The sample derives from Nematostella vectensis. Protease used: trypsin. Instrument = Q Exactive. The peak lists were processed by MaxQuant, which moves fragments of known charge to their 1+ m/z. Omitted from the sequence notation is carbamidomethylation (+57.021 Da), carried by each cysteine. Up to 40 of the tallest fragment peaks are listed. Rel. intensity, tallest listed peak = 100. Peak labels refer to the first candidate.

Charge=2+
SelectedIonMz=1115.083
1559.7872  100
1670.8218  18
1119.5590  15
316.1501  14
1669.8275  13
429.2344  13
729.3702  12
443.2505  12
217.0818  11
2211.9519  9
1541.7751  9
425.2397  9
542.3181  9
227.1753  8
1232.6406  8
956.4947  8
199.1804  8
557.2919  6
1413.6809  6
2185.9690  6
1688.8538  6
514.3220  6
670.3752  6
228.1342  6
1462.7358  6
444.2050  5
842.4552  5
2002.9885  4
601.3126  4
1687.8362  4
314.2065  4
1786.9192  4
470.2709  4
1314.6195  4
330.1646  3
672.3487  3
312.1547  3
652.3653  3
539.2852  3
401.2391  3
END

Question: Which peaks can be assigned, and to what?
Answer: [(470.27, "y4"), (601.31, "y5"), (672.35, "y6"), (729.37, "y7"), (842.46, "y8"), (956.49, "y9"), (1119.56, "y10"), (1232.64, "y11"), (1462.74, "y13"), (1559.79, "y14"), (1687.84, "y15"), (1786.92, "y16"), (2002.99, "y18"), (227.18, "b2"), (314.21, "b3"), (443.25, "b4"), (542.32, "b5"), (670.38, "b6"), (1541.78, "y14-H2O"), (1669.83, "y15-H2O"), (1670.82, "y15-NH3"), (425.24, "b4-H2O"), (652.37, "b6-H2O"), (199.18, "a2"), (514.32, "a5"), (217.08, "int. SE"), (228.13, "int. VQ"), (312.15, "int. ISE-H2O"), (316.15, "int. SEV"), (330.16, "int. ISE"), (429.23, "int. ISEV"), (444.21, "int. SEVQ"), (1688.85, "y15 M+1")]

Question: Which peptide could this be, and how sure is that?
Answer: IISEVQPTEIYNLGAMSHVK
Confidence in the match: confident, 99%

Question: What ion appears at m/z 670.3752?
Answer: You are looking at b6 at m/z 670.3752, which corresponds to the first 6 residues (IISEVQ), charge 1+.

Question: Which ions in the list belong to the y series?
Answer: y4, y5, y6, y7, y8, y9, y10, y11, y13, y14, y15, y16 and y18.